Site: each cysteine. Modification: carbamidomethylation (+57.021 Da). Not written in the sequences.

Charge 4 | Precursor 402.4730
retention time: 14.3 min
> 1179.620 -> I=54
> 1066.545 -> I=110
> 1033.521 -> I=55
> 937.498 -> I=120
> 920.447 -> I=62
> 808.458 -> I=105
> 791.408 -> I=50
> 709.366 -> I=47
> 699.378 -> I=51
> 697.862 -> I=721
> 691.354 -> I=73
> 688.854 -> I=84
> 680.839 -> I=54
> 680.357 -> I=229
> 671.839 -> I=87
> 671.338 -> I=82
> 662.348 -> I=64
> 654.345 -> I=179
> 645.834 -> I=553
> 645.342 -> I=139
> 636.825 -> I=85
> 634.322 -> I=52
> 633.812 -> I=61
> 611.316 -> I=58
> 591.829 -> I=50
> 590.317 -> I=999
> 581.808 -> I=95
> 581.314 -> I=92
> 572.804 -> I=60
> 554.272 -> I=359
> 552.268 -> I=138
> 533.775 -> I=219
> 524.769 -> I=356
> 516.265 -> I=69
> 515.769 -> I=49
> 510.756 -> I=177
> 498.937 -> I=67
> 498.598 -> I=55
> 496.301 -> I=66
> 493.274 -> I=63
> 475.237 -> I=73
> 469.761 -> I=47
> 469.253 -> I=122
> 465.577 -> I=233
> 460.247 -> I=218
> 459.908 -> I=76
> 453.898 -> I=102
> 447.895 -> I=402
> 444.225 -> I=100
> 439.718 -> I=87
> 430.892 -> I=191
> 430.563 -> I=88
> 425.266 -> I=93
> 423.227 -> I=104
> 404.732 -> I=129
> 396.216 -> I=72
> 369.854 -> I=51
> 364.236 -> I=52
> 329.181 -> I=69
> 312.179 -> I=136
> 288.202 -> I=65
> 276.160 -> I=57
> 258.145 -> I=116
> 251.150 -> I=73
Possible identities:
#1 LVSQLEEKKEFEK [99%]
Chemical formula: C72H119N17O24
Bonds covered: 11 of 12
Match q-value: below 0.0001
Source protein: Tetratricopeptide repeat protein (MXAN_4870, Q1D2U5)
Position in protein: 716-728
Organism: Myxococcus xanthus
Peak annotations:
* 276.16 = y2 +EK
* 423.23 = y3 +F
* 552.27 = y4 +E
* 680.36 = y5 +K
* 808.46 = y6 +K
* 404.73 = y6++
* 937.50 = y7 +E
* 469.25 = y7++
* 1066.55 = y8 +E
* 533.78 = y8++
* 1179.62 = y9 +L
* 590.32 = y9++
* 654.35 = y10++ +Q
* 697.86 = y11++ +S
* 465.58 = y11+++
* 498.60 = y12+++ +V
* 258.15 = y2-H2O
* 662.35 = y5-H2O
* 396.22 = y6-NH3++
* 460.25 = y7-H2O++
* 524.77 = y8-H2O++
* 581.31 = y9-H2O++
* 581.81 = y9-NH3++
* 645.34 = y10-H2O++
* 645.83 = y10-NH3++
* 688.85 = y11-H2O++
* 329.18 = SQL internal
* 498.94 = y12+++ iso1

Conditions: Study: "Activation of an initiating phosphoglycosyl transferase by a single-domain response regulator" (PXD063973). Source organism: Myxococcus xanthus DK 1622. The proteins had been digested by trypsin. Instrument used: Orbitrap Exploris 480. Fragmentation used: HCD.